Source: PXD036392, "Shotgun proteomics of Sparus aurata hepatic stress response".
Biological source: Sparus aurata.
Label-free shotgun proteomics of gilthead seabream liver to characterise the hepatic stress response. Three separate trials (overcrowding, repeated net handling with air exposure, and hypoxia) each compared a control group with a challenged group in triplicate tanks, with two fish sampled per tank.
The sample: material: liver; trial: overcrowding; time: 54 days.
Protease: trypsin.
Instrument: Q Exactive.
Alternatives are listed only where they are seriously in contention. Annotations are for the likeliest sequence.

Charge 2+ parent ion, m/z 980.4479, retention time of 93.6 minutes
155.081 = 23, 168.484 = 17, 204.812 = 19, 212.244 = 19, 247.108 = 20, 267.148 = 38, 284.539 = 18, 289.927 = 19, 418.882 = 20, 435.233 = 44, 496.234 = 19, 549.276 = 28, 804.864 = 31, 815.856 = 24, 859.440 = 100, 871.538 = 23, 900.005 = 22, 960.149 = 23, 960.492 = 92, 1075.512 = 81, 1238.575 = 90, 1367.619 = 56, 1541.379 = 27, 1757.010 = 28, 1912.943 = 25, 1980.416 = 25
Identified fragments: y3 +PYR (435.233) | y4 +N (549.276) | y7 +PVN (859.440) | y8 +T (960.492) | y9 +D (1075.512) | y10 +Y (1238.575) | y11 +E (1367.619) | y14++ +PGS (804.864) | a2 (267.148) | int(GP) (155.081)
Leading candidate: FFGPGSEYDTPVNNPYR (prob. 99%)
Mods: none | Calculated monoisotopic mass: 1958.8799 Da | Error: +0.7 ppm | Explained intensity: 63% | Bonds covered: 8 of 16 | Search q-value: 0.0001 | Source protein: Selenoprotein J (selenoj, A0A671Y2R8) | Position in protein: 95-111 | Observed mass: 1958.881 Da | Order taken from the database: F1-G3, P4-S6, P11-N13, P15-R17